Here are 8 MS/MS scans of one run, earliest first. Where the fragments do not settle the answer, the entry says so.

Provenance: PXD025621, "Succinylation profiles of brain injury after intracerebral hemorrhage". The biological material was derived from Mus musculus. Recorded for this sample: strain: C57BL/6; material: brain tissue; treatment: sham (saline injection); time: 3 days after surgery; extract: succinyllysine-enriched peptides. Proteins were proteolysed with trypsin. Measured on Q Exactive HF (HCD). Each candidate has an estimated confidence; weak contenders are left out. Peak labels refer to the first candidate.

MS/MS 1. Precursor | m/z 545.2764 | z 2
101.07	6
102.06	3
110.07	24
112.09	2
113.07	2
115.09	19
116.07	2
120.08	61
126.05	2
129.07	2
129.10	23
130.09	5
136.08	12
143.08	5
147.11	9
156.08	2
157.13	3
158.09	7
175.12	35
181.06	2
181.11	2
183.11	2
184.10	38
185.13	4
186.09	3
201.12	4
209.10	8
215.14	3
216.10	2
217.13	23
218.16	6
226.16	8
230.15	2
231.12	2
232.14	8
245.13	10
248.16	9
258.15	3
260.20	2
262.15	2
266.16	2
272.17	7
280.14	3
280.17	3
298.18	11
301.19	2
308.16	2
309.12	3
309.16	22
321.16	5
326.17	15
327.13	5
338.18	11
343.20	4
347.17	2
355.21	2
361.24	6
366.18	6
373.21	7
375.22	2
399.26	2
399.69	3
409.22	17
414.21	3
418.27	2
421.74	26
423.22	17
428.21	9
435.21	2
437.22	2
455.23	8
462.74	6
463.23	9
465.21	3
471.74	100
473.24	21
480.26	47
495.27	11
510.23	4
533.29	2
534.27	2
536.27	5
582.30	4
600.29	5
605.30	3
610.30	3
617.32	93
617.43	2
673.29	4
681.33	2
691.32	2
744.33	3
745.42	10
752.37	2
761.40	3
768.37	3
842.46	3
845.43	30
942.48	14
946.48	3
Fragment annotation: 175.12 is y1 | 338.18 is y2 | 409.22 is y3 | 480.26 is y4 | 617.32 is y5 | 309.16 is y5 2+ | 845.43 is y6 | 423.22 is y6 2+ | 942.48 is y7 | 471.74 is y7 2+ | 245.13 is b2 | 473.24 is b3 | 610.30 is b4 | 681.33 is b5 | 752.37 is b6 | 158.09 is y1-NH3 | 321.16 is y2-NH3 | 463.23 is y4-NH3 | 600.29 is y5-NH3 | 455.23 is b3-H2O | 217.13 is a2 | 536.27 is precursor-H2O 2+ | 115.09 is internal-AA-CO | 143.08 is internal-AA | 181.11 is internal-HA-CO | 209.10 is internal-HA | 280.14 is internal-HAA | 298.18 is internal-PK(succ)-CO | 326.17 is internal-PK(succ) | 366.18 is internal-K(succ)H | 534.27 is internal-PK(succ)HA | 605.30 is internal-PK(succ)HAA | 768.37 is internal-PK(succ)HAAY | 110.07 is immonium H | 112.09 is immonium R-NH3 | 120.08 is immonium F | 136.08 is immonium Y
ID: FPK(succ)HAAYR
Conf.: 90%
Modifications: succinylation on K3 | Molecular formula: C51H72N14O13 | Precursor error: -1.9 ppm | Protein's organism: Mus musculus | Measured neutral mass: 1088.538 Da

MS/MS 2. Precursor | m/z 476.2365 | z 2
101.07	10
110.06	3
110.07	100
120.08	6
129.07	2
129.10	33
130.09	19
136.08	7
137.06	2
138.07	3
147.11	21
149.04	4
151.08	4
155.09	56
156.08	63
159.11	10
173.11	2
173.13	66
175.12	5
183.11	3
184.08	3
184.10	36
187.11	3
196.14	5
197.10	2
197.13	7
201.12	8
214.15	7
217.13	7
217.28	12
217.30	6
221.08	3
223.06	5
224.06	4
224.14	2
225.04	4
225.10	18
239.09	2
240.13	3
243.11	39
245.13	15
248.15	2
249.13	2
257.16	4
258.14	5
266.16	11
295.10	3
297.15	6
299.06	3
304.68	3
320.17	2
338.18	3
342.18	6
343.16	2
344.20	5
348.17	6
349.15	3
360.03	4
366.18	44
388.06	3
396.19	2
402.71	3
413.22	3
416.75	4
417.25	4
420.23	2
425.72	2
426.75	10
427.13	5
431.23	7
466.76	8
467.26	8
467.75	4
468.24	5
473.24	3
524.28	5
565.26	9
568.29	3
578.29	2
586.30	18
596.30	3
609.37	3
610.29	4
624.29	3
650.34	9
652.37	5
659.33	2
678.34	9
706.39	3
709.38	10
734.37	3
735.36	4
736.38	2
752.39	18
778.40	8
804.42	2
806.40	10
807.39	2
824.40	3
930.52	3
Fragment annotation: 156.08 is y1 | 243.11 is y2 | 342.18 is y3 | 245.13 is y4 2+ | 586.30 is y5 | 366.18 is b2 | 610.29 is b4 | 138.07 is y1-H2O | 225.10 is y2-H2O | 568.29 is y5-H2O | 348.17 is b2-H2O | 349.15 is b2-NH3 | 338.18 is a2 | 344.20 is internal-PFV | 431.23 is internal-PFVS | 473.24 is internal-K(succ)PF | 110.07 is immonium H | 120.08 is immonium F
ID: HK(succ)PFVSH
Conf.: 90%
Modifications: succinylation on K2 | Molecular formula: C44H62N12O12 | Precursor error: -2.7 ppm | Protein's organism: Mus musculus | Measured neutral mass: 950.458 Da

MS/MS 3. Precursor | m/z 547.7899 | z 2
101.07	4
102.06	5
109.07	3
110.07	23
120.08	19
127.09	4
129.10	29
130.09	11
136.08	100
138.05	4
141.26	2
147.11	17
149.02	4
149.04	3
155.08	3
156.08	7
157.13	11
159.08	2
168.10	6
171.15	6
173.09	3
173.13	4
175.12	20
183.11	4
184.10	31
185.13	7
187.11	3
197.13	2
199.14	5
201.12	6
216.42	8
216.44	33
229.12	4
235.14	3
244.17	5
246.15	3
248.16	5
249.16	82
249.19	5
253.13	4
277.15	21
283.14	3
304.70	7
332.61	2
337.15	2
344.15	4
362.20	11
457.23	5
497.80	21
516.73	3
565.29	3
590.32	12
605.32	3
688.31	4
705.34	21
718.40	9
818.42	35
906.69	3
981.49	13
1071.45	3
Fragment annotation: 147.11 is y1 | 248.16 is y2 | 362.20 is y3 | 590.32 is y4 | 705.34 is y5 | 818.42 is y6 | 981.49 is y7 | 277.15 is b2 | 129.10 is y1-H2O | 130.09 is y1-NH3 | 688.31 is y5-NH3 | 249.16 is a2 | 201.12 is internal-ID-CO | 229.12 is internal-ID | 344.15 is internal-DK(succ) | 457.23 is internal-IDK(succ) | 136.08 is immonium Y
ID: IYIDK(succ)NTK
Conf.: 90%
Modifications: succinylation on K5 | Molecular formula: C49H79N11O17 | Precursor error: -0.3 ppm | Protein's organism: Mus musculus | Measured neutral mass: 1093.565 Da

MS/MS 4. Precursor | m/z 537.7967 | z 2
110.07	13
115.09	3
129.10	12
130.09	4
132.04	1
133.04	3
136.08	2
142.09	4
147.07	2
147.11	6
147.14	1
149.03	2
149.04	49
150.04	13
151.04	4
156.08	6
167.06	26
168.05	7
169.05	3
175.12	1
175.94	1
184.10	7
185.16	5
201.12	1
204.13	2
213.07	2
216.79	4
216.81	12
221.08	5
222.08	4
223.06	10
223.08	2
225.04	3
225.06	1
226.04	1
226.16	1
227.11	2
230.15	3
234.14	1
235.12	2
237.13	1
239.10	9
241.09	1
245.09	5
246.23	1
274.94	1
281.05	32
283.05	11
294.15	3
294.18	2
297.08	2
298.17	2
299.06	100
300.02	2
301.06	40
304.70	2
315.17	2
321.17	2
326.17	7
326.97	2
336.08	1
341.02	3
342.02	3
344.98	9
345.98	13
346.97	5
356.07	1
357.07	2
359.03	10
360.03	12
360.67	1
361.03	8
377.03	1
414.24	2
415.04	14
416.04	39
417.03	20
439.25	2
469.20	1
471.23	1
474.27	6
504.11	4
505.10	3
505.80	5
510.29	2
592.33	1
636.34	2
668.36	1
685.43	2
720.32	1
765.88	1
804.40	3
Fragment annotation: 147.11 is y1 | 294.15 is y2 | 636.34 is y6 | 326.17 is b2 | 439.25 is b3 | 510.29 is b4 | 668.36 is b6 | 129.10 is y1-H2O | 130.09 is y1-NH3 | 230.15 is y2-CH4SO | 685.43 is y7-CH4SO | 298.17 is a2 | 505.80 is precursor-CH4SO 2+
ID: PK(succ)IASAIM(ox)K
Conf.: 40%
Measured neutral mass: 1073.579 Da

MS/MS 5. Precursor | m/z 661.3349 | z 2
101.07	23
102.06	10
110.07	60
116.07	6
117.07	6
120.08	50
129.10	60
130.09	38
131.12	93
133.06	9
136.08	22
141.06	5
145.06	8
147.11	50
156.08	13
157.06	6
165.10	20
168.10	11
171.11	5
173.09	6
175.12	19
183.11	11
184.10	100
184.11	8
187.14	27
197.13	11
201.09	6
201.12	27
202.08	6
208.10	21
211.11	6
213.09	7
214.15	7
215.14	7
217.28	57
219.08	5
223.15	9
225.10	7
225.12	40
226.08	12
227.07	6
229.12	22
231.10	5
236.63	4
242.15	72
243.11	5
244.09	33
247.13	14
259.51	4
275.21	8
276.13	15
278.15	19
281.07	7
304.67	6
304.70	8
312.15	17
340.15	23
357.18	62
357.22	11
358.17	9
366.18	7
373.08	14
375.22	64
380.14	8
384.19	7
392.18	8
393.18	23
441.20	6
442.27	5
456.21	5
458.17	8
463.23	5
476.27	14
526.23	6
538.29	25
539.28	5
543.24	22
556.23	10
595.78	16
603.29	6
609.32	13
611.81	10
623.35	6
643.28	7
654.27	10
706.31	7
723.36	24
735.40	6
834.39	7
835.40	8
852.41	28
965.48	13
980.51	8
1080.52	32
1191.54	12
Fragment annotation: 147.11 is y1 | 375.22 is y2 | 538.29 is y3 | 609.32 is y4 | 723.36 is y5 | 852.41 is y6 | 965.48 is y7 | 1080.52 is y8 | 242.15 is b2 | 357.18 is b3 | 129.10 is y1-H2O | 130.09 is y1-NH3 | 834.39 is y6-H2O | 1191.54 is y9-NH3 | 595.78 is y9-H2O 2+ | 225.12 is b2-NH3 | 340.15 is b3-NH3 | 214.15 is a2 | 101.07 is immonium Q | 102.06 is immonium E | 136.08 is immonium Y
ID: LQDIENAYK(succ)K
Conf.: 90%
Modifications: succinylation on K9 | Molecular formula: C58H92N14O21 | Precursor error: -0.7 ppm | Protein's organism: Mus musculus | Measured neutral mass: 1320.655 Da

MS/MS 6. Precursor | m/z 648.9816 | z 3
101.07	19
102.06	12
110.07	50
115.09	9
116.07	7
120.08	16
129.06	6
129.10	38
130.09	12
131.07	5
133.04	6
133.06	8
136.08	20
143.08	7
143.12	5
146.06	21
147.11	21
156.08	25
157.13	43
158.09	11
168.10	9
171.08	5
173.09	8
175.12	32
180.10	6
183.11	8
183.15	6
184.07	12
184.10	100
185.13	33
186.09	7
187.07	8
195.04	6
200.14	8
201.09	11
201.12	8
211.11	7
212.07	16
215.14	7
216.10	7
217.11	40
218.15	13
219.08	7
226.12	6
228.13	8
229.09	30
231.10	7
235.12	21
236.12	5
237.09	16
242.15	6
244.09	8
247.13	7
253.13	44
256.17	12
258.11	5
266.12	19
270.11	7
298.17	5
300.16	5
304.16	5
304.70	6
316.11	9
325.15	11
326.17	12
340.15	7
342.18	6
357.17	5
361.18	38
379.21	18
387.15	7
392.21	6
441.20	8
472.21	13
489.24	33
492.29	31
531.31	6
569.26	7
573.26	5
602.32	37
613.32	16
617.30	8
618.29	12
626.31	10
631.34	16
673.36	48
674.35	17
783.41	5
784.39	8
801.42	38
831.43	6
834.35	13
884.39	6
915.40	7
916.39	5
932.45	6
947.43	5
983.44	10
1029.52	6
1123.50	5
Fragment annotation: 175.12 is y1 | 304.16 is y2 | 361.18 is y3 | 489.24 is y4 | 602.32 is y5 | 673.36 is y6 | 801.42 is y7 | 1029.52 is y8 | 185.13 is b2 | 256.17 is b3 | 915.40 is b9 | 158.09 is y1-NH3 | 472.21 is y4-NH3 | 236.12 is y4-H2O 2+ | 783.41 is y7-H2O | 784.39 is y7-NH3 | 392.21 is y7-H2O 2+ | 157.13 is a2 | 316.11 is internal-AED | 387.15 is internal-AAED | 101.07 is immonium Q | 102.06 is immonium E
ID: LAAEDATNEK(succ)QALQGER picked at isotope +1
Conf.: 90%
Modifications: succinylation on K10 | Molecular formula: C79H130N24O33 | Protein's organism: Mus musculus | Measured neutral mass: 1943.923 Da (M+1 peak)

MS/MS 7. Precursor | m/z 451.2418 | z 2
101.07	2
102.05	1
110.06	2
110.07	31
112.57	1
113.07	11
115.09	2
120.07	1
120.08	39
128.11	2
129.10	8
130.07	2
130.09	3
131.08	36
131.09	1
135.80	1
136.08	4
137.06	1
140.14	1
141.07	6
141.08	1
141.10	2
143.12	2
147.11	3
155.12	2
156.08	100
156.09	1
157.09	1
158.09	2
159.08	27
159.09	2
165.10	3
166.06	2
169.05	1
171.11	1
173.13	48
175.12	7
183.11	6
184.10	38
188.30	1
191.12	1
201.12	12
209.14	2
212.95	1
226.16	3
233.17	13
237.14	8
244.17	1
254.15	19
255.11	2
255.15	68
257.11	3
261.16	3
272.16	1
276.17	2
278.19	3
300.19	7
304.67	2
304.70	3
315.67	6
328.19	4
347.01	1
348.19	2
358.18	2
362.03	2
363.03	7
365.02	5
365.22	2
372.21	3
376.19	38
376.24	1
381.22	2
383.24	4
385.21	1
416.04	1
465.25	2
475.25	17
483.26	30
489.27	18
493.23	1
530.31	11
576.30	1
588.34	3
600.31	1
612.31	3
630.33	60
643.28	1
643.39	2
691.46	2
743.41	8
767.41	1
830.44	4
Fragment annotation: 156.08 is y1 | 255.15 is y2 | 483.26 is y3 | 630.33 is y4 | 315.67 is y4 2+ | 743.41 is y5 | 372.21 is y5 2+ | 830.44 is y6 | 159.08 is b2 | 272.16 is b3 | 237.14 is y2-H2O | 465.25 is y3-H2O | 612.31 is y4-H2O | 141.07 is b2-H2O | 254.15 is b3-H2O | 131.08 is a2 | 244.17 is a3 | 173.13 is internal-SI-CO | 183.11 is internal-SI-H2O | 201.12 is internal-SI | 233.17 is internal-IF-CO | 261.16 is internal-IF | 300.19 is internal-K(succ)V-CO | 328.19 is internal-K(succ)V | 348.19 is internal-SIF | 376.19 is internal-FK(succ) | 475.25 is internal-FK(succ)V | 489.27 is internal-IFK(succ) | 576.30 is internal-SIFK(succ) | 588.34 is internal-IFK(succ)V | 110.07 is immonium H | 120.08 is immonium F
ID: ASIFK(succ)VH
Conf.: 90%
Modifications: succinylation on K5 | Molecular formula: C42H64N10O12 | Precursor error: -1.6 ppm | Measured neutral mass: 900.469 Da

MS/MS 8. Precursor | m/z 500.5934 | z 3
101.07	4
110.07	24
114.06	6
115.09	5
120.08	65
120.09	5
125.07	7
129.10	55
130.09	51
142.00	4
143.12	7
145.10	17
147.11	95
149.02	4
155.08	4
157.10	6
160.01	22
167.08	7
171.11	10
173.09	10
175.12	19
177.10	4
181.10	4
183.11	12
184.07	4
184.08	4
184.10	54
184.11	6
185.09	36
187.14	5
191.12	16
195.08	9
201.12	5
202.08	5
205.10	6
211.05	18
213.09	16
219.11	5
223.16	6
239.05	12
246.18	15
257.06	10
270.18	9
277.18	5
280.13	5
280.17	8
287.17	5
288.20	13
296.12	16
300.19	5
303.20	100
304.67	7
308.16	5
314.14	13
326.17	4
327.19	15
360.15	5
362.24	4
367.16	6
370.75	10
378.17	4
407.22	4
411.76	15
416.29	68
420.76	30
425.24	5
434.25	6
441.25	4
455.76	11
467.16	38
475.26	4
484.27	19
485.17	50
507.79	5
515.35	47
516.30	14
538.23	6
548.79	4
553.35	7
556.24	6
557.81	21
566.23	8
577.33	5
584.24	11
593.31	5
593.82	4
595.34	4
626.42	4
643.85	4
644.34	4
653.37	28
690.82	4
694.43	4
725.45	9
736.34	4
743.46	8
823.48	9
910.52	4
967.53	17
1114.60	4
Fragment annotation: 175.12 is y1 | 288.20 is y2 | 653.37 is y4 | 327.19 is y4 2+ | 823.48 is y6 | 910.52 is y7 | 455.76 is y7 2+ | 967.53 is y8 | 484.27 is y8 2+ | 1114.60 is y9 | 557.81 is y9 2+ | 593.31 is y10 2+ | 643.85 is y11 2+ | 213.09 is b2 | 314.14 is b3 | 475.26 is y8-H2O 2+ | 548.79 is y9-H2O 2+ | 195.08 is b2-H2O | 296.12 is b3-H2O | 367.16 is b4-H2O | 185.09 is a2 | 202.08 is internal-GSG | 110.07 is immonium H | 120.08 is immonium F
ID: DPTAFGSGIHK(succ)IR picked at isotope +1
Conf.: 90%
Modifications: succinylation on K11 | Molecular formula: C66H103N19O21 | Protein's organism: Mus musculus | Measured neutral mass: 1498.758 Da (M+1 peak)